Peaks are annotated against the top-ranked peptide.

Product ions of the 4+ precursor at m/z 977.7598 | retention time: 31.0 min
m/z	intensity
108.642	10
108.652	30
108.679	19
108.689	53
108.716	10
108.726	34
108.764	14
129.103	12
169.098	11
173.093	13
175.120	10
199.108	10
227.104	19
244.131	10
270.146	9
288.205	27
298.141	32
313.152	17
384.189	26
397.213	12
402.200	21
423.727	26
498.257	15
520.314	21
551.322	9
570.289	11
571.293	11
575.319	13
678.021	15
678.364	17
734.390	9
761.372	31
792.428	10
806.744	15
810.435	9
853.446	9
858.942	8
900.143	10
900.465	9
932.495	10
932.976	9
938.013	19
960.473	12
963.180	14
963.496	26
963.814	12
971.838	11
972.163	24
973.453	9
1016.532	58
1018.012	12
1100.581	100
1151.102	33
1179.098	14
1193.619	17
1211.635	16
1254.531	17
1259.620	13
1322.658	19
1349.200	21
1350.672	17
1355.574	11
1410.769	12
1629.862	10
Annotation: y1-H2O at 129.103 | b2 at 173.093 | b3 at 244.131 | int. TPA at 270.146 | int. APE at 298.141 | b4-H2O at 313.152 | b5-H2O at 384.189 | int. PEAV at 397.213 | b5 at 402.200 | int. PEAVT at 498.257 | y4 at 520.314 | int. PAPSVV at 551.322 | b7 at 570.289 | int. PAPAFS at 571.293 | y19+++ at 678.021 | b10 at 853.446 | y16++ at 858.942 | y17++ at 932.495 | y19++ at 1016.532 | y21++ at 1100.581 | y22++ at 1151.102 | b14-H2O at 1193.619 | b14 at 1211.635 | y26++ at 1349.200 | y15 at 1629.862
Proposed sequence: TAASAPAPSVVTSAPEAVTPAPAFSPSTGHEVTVTTPLYK
Est. probability: 90%
Alternative assignments: none
PTMs: none | Molecular formula: C175H275N43O58 | Share of listed intensity explained: 44% | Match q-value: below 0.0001 | Neutral mass: 3907.010 Da | Order not shown by the fragments: T1-A2, S4-A5, P6-A7, P8-V10, V11-A14, P15-V18, P20-A21, P22-A23, P26-T36, P37-K40

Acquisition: The study covers Nitratidesulfovibrio vulgaris str. Hildenborough and Methanococcus maripaludis S2. Conditions of this sample: material: whole cells; medium: CCMA medium, anaerobic, 37 °C; time: stationary phase. enzyme=trypsin. The instrument in this experiment was Orbitrap Exploris 480; ions were fragmented by HCD.